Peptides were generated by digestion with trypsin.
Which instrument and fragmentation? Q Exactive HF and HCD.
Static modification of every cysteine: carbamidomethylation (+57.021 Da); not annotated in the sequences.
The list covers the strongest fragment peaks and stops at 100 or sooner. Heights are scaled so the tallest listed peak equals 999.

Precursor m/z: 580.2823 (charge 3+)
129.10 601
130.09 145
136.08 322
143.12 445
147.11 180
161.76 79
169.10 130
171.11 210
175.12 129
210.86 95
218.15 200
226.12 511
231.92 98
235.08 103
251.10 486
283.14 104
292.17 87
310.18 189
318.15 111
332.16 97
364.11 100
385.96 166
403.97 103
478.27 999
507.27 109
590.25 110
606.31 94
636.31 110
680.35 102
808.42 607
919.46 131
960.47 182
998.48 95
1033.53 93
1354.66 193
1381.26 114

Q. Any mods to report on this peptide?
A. Yes. Mods: oxidation on M3.

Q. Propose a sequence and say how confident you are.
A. AVM[Oxidation]SEATPQGATTPAYK - secure

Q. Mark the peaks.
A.
129.10,y1-H2O+
130.09,y1-NH3+
136.08,imm(Y)
143.12,a2+
147.11,y1+
169.10,internal PA
171.11,b2+
226.12,internal PQ
235.08,internal M[Oxidation]S
283.14,internal PQG
292.17,y2-H2O+
310.18,y2+
318.15,b3+
332.16,internal PAY
478.27,y4+
808.42,y8+
919.46,y9-NH3+
1033.53,y10+